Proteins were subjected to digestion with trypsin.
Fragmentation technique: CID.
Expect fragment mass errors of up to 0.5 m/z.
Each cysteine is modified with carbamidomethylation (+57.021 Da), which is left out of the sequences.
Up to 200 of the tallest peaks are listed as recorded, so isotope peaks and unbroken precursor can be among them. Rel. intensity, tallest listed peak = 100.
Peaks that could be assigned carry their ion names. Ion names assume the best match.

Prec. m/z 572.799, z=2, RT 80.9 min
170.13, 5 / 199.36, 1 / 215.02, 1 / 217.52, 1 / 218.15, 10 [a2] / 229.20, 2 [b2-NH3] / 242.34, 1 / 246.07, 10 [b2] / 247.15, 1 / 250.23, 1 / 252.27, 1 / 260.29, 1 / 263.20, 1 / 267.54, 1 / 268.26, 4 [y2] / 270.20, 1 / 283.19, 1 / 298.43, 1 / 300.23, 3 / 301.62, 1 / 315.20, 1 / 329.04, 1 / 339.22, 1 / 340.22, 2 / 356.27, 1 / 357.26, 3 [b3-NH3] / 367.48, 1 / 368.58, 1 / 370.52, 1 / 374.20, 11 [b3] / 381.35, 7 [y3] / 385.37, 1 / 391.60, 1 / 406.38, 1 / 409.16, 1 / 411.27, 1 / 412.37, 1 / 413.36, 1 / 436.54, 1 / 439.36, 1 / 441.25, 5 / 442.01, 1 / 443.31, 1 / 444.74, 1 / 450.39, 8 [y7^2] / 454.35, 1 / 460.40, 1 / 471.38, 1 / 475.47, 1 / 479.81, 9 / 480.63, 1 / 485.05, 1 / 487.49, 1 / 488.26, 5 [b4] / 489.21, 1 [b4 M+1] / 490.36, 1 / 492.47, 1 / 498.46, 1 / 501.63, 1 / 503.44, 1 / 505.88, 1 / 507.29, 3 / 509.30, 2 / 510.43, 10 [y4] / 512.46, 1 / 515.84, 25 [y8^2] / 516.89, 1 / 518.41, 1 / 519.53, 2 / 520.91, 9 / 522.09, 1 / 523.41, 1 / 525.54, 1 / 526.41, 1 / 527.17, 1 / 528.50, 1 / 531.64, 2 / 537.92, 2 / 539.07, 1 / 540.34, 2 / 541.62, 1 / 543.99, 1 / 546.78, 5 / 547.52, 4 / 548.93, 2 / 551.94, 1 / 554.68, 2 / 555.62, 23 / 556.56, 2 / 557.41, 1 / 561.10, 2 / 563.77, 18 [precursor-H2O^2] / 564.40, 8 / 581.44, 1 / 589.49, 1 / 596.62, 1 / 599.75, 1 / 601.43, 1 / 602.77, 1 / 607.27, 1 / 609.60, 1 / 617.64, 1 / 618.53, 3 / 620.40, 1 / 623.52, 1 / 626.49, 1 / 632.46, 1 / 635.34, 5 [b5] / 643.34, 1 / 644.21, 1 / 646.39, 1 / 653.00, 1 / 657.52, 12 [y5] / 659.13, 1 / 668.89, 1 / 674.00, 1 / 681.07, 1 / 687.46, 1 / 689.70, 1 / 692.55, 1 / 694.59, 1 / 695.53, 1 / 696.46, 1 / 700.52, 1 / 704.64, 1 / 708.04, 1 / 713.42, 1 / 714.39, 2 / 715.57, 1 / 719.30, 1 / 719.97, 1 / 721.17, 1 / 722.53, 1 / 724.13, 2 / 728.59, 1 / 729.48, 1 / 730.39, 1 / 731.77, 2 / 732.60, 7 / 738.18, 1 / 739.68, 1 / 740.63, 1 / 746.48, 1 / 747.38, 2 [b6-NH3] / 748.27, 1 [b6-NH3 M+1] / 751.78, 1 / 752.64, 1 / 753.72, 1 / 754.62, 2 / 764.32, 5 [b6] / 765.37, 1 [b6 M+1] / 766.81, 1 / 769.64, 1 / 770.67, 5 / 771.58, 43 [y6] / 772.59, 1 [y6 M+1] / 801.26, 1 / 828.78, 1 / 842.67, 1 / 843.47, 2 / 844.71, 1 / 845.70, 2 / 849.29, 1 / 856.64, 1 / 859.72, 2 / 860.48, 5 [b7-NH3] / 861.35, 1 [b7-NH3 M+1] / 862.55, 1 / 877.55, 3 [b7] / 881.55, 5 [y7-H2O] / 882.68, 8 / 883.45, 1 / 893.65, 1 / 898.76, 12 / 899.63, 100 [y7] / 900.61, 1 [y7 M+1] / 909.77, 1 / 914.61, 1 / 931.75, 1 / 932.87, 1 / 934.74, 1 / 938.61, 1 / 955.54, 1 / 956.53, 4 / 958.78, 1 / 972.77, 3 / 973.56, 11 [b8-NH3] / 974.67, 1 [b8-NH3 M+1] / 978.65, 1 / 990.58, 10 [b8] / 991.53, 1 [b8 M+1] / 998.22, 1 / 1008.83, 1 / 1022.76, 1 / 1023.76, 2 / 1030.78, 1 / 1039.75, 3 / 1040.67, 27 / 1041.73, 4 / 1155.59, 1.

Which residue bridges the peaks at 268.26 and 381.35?
Observed 113.09, residue mass 113.08, matched to leucine or isoleucine (L/I).

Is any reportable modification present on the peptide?
Reportable modification: yes; a heavy SILAC label on K9.

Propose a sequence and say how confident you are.
NMQNFELLK(+8)
Est. probability: 0.99
Alternatives: none close

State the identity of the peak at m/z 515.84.
That peak, m/z 515.84, is y8^2: the last 8 residues (MQNFELLK), charge 2+.

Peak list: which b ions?
b2, b3, b4, b5, b6, b7 and b8.

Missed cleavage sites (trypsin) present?
None were missed.